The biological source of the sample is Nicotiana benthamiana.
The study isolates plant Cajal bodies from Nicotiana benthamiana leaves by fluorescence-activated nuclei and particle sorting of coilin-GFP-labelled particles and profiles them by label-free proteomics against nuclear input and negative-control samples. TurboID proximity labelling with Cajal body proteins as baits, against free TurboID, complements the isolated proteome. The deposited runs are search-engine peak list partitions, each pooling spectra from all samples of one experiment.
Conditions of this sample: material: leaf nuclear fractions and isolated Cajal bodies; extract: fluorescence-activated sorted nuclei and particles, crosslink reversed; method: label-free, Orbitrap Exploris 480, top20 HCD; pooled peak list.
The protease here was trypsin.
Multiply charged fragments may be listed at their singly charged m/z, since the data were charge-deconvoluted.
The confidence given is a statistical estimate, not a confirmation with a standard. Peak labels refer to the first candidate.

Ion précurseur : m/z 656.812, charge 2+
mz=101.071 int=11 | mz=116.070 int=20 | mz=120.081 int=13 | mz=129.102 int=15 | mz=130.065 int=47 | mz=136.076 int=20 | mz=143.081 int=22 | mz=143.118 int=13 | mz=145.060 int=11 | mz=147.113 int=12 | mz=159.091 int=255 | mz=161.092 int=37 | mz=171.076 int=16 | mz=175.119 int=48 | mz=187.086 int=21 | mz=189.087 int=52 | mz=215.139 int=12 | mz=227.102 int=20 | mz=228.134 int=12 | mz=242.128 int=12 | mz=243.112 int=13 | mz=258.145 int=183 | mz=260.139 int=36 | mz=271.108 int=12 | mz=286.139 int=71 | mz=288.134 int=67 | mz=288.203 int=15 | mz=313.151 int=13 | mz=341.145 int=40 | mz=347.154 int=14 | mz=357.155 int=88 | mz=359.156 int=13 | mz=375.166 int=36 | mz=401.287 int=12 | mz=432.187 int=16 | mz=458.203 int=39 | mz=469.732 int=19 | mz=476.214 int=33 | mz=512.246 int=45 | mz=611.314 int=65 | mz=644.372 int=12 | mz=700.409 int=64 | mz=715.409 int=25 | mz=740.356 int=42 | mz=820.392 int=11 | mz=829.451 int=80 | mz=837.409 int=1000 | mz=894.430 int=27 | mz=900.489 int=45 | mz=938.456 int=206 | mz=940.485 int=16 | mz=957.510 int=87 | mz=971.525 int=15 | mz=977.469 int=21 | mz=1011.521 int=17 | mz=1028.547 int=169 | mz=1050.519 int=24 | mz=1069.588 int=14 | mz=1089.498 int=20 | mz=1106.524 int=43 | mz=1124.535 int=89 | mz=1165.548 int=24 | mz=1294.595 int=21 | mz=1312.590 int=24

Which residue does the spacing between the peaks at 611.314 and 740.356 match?
The gap equals 129.042 and corresponds to glutamate (E), which has a residue mass of 129.043.

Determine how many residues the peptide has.
11 residues long.

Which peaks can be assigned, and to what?
136.076 is immonium Y, 159.091 is immonium W, 161.092 is a2, 171.076 is b2-H2O, 175.119 is y1, 189.087 is b2, 227.102 is int PE, 260.139 is int TW-CO, 288.134 is int TW, 357.155 is b3-H2O, 375.166 is b3, 458.203 is b4-H2O, 469.732 is y8²⁺, 476.214 is b4, 512.246 is y4, 611.314 is y5, 740.356 is y6, 837.409 is y7, 938.456 is y8, 1106.524 is y9-H2O, 1124.535 is y9

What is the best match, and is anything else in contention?
STWTPEVSSYR [0.99]

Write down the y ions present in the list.
y1, y4, y5, y6, y7, y8 and y9.

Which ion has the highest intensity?
The ion at m/z 837.409 is y7, corresponding to the last 7 residues (PEVSSYR), charge 1+.

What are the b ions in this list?
b2, b3 and b4.